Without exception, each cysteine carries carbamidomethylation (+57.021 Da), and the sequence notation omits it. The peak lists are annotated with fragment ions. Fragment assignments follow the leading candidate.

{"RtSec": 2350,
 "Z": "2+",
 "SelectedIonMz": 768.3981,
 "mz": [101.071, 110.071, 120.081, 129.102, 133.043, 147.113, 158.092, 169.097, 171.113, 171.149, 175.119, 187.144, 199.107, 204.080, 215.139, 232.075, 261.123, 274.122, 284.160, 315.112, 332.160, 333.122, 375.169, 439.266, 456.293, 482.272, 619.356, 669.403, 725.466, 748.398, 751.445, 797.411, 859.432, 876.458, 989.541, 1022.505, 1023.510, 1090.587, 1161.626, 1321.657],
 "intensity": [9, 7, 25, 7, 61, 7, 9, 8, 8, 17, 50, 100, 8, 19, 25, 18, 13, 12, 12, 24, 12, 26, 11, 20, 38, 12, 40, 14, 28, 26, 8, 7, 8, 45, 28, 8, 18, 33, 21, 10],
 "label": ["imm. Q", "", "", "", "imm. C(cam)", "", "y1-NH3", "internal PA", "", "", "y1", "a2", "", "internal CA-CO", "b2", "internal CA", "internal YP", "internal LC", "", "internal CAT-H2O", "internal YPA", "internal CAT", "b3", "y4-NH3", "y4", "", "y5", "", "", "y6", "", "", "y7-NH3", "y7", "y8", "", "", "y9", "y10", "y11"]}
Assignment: TLCATLQEYPAIR
Probability: 99%
Elemental formula: C67H110N18O21S
Monoisotopic mass: 1534.7814 Da
Precursor error: +0.2 ppm
Bond coverage: 9 of 12
From protein: Syntaxin-binding protein 2 (STXBP2, Q15833)
Protein positions: 178-190
Species: Homo sapiens
Order taken from the database: T1-L2, P10-I12

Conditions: The sample is from Homo sapiens. The sample: clinical group: histologically normal; time: adult; material: monocytes; extract: basic reversed-phase peptide fractionation; method: basic reversed-phase fractionation, LTQ Orbitrap Velos; fraction: 11. Precursors were fragmented using HCD.